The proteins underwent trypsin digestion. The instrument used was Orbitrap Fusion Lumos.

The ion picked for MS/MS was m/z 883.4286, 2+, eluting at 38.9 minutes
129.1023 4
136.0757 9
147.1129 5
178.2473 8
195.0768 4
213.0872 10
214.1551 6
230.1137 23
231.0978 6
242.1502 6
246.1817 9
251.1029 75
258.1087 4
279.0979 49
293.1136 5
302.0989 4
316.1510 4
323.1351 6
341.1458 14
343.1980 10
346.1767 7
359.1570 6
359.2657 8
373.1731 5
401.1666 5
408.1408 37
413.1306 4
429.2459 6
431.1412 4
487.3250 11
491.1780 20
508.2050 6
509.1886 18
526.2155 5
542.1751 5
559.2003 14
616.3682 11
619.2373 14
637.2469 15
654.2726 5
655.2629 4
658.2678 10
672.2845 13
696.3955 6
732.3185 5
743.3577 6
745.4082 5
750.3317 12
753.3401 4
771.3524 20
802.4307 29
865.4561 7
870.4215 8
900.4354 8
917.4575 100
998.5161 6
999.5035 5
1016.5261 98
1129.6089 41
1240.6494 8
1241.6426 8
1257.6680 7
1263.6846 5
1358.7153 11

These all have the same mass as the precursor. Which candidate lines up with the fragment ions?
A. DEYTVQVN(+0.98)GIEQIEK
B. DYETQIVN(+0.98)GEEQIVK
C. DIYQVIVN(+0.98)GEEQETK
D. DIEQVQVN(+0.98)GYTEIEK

Answer: B

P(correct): 0.99
Interpreted peaks: 147.1129 [y1], 246.1817 [y2], 359.2657 [y3], 487.3250 [y4], 616.3682 [y5], 745.4082 [y6], 802.4307 [y7], 917.4575 [y8], 1016.5261 [y9], 1129.6089 [y10], 1257.6680 [y11], 1358.7153 [y12], 279.0979 [b2], 408.1408 [b3], 509.1886 [b4], 637.2469 [b5], 750.3317 [b6], 129.1023 [y1-H2O], 900.4354 [y8-NH3], 998.5161 [y9-H2O], 999.5035 [y9-NH3], 1240.6494 [y11-NH3], 491.1780 [b4-H2O], 619.2373 [b5-H2O], 732.3185 [b6-H2O], 251.1029 [a2], 213.0872 [internal ET-H2O], 214.1551 [internal QI-CO], 230.1137 [internal TQ], 231.0978 [internal ET], 242.1502 [internal QI], 258.1087 [internal EQ], 293.1136 [internal YE], 302.0989 [internal N(+0.98)GE], 341.1458 [internal ETQ-H2O], 343.1980 [internal TQI], 359.1570 [internal ETQ], 401.1666 [internal VN(+0.98)GE], 431.1412 [internal N(+0.98)GEE], 136.0757 [immonium Y], 1241.6426 [y11-NH3 isotope]